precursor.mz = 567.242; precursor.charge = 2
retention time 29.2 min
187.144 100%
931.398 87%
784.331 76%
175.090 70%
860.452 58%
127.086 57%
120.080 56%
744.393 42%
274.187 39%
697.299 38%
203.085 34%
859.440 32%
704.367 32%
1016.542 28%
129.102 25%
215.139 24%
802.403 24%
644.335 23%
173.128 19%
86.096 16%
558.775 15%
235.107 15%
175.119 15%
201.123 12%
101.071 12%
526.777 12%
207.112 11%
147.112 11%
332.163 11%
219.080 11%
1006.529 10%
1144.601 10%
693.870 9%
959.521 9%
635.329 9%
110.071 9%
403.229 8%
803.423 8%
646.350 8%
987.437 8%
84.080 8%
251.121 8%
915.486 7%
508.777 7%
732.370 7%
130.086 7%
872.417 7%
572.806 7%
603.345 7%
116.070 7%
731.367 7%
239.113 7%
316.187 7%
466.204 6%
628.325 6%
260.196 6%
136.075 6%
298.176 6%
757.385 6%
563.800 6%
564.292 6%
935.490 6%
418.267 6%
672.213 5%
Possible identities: {"AMFSGC[Cysteinyl]SALK": "probable, 85%", "none of these": "outside chance, 15%"}
Mods: cysteinylation on C6 | Elemental formula: C46H76N12O15S3 | Bond coverage: 6 of 9
Assigned peaks:
y8: 931.398
y7: 784.331
a2: 175.090
F immonium: 120.080
y6: 697.299
b2: 203.085
y1-H2O: 129.102
L/I immonium: 86.096
y1: 147.112
K-NH3 immonium: 84.080
y1-NH3: 130.086
y8^2: 466.204
y2: 260.196
y4: 418.267

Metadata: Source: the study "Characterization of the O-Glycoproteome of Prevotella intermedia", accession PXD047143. The sample derives from Prevotella intermedia ATCC 25611 = DSM 20706. The sample: strain: ATCC 25611. For digestion, trypsin was used. Measurements were performed with Orbitrap Fusion Lumos as the instrument.